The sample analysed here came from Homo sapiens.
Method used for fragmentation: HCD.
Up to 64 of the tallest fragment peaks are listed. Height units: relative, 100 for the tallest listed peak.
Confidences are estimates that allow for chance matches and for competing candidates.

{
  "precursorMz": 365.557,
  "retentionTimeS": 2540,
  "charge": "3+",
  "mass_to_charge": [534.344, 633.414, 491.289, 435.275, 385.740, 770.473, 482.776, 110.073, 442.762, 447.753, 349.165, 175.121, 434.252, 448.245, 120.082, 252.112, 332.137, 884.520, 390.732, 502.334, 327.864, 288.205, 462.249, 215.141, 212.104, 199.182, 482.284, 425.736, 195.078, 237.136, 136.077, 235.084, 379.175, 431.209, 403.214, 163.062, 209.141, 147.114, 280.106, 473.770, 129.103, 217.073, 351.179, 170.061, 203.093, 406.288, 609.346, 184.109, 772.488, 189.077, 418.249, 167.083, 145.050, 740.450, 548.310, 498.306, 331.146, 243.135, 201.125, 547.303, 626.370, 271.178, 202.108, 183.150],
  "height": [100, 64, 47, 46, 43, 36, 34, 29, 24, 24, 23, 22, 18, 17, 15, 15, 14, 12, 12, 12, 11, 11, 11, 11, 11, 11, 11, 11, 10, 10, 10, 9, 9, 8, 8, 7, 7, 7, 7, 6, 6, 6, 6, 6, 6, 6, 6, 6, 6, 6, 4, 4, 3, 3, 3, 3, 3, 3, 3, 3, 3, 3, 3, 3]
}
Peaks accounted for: 110.07 is Imm-H | 120.08 is Imm-F | 175.12 is y1 | 183.15 is a2 | 184.11 is internal PN-CO | 209.14 is internal HV-CO | 212.10 is internal PN | 237.14 is internal HV | 252.11 is internal NH | 271.18 is y2-NH3 | 288.21 is y2 | 327.86 is y8+++ | 349.17 is internal PNH | 351.18 is internal NHV | 385.74 is y6++ | 418.25 is y3-NH3 | 434.25 is y7-NH3++ | 435.28 is y3 | 442.76 is y7++ | 462.25 is b4 | 482.78 is y8-NH3++ | 491.29 is y8++ | 534.34 is y4 | 547.30 is internal PNHVV | 633.41 is y5 | 770.47 is y6 | 884.52 is y7
Likeliest peptide: LPNHVVFLR
How sure: firm
PTMs: none; Calculated mass: 1093.6396 Da; Share of listed intensity explained: 69%; Cleavages seen: 8 of 8; Organism: Homo sapiens; Precursor neutral mass: 1093.649 Da; Order not fixed by the main ion series: none